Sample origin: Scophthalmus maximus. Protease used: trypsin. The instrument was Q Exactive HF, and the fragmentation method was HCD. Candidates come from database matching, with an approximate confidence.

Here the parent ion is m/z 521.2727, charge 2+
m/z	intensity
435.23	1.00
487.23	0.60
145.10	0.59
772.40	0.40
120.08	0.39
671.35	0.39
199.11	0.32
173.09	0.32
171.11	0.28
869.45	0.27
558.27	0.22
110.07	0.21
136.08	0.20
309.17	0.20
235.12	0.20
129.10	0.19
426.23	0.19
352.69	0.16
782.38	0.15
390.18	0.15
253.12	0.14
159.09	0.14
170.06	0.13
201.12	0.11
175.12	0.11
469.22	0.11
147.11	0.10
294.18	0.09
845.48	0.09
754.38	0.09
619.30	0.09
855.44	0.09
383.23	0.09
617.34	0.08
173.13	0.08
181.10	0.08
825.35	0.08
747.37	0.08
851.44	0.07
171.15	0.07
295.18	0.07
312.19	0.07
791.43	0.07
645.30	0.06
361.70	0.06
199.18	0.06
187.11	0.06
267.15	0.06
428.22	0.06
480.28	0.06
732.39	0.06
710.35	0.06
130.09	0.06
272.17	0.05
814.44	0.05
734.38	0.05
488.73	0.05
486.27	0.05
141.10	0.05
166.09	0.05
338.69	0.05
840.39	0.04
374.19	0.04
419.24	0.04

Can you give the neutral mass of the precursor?
1040.531 Da, i.e. (m/z − 1.00728) × 2.

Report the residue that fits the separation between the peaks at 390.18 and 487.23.
For a gap of 97.05, the match is proline (P), with residue mass 97.05.

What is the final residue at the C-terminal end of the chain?
Phenylalanine, i.e. F.

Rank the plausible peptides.
TAPTLAPHSF
Confidence: near certain

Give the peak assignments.
immonium H 110.07, immonium F 120.08, a2 145.10, y1 166.09, internal PT-28 171.11, b2 173.09, internal PT-18 181.10, internal PT 199.11, internal PH 235.12, y2 253.12, internal PTL-18 294.18, internal PTL 312.19, internal APTL 383.23, y3 390.18, internal LAPH 419.24, y8-18^2+ 426.23, y8^2+ 435.23, y4-18 469.22, internal PTLAP 480.28, y4 487.23, y5 558.27, internal PTLAPH 617.34, y6 671.35, y7-18 754.38, y7 772.40, y8-18 851.44, y8 869.45

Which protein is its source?
NADH-ubiquinone oxidoreductase chain 5 (ND5, A0A6C0SSE5), residues 520 to 529.

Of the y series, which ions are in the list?
y1, y2, y3, y4, y5, y6, y7 and y8.